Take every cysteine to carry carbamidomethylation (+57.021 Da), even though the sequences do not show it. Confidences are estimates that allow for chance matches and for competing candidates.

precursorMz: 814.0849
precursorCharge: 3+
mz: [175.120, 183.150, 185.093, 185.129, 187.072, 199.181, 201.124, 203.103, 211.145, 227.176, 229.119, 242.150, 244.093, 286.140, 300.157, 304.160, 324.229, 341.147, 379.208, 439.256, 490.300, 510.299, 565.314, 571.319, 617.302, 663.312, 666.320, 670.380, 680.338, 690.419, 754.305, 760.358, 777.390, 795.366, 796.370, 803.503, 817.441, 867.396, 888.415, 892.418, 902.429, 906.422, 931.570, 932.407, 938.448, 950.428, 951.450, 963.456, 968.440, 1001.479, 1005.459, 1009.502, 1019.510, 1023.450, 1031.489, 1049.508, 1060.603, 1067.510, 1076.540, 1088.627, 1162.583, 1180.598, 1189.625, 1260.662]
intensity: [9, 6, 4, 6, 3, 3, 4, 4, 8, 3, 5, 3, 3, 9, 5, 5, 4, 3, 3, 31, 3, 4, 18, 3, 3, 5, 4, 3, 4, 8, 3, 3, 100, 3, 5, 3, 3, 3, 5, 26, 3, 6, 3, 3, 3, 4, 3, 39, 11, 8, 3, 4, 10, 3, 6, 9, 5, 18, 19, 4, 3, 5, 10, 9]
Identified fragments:
* 175.12 = y1 +R
* 565.31 = y4 +QYV
* 680.34 = y5 +D
* 777.39 = y6 +P
* 892.42 = y7 +D
* 963.46 = y8 +A
* 1076.54 = y9 +L
* 1189.63 = y10 +L
* 1260.66 = y11 +A
* 203.10 = b2 +TT
* 968.44 = b9
* 1067.51 = b10 +V
* 1180.60 = b11 +L
* 663.31 = y5-NH3
* 760.36 = y6-NH3
* 185.09 = b2-H2O
* 286.14 = b3-H2O
* 950.43 = b9-H2O
* 1049.51 = b10-H2O
* 1162.58 = b11-H2O
* 185.13 = internal-LA
* 187.07 = internal-DA
* 199.18 = internal-LL-CO
* 201.12 = internal-LS
* 227.18 = internal-LL
* 244.09 = internal-DQ
* 300.16 = internal-LAD
* 341.15 = internal-PDQ
Putative IDs:
1) TTTMFLSDAVLALLADPDQYVR: 99%
Modifications: none
Theoretical neutral mass: 2439.2356 Da
Error: -1.1 ppm
Explained intensity: 65%
Protein: Cytochrome P450-SU2 (SRIMR7_02525, A0ABY3YTT2)
Organism: Streptomyces rimosus
Residues whose order the peaks leave open: T3-A9, Q19-V21

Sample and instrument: The sample comes from Streptomyces rimosus subsp. rimosus. Experimental condition: material: cells. Cleaved with trypsin. Which instrument? Q Exactive HF. Fragment peaks have been charge-reduced to 1+ wherever their charge could be determined.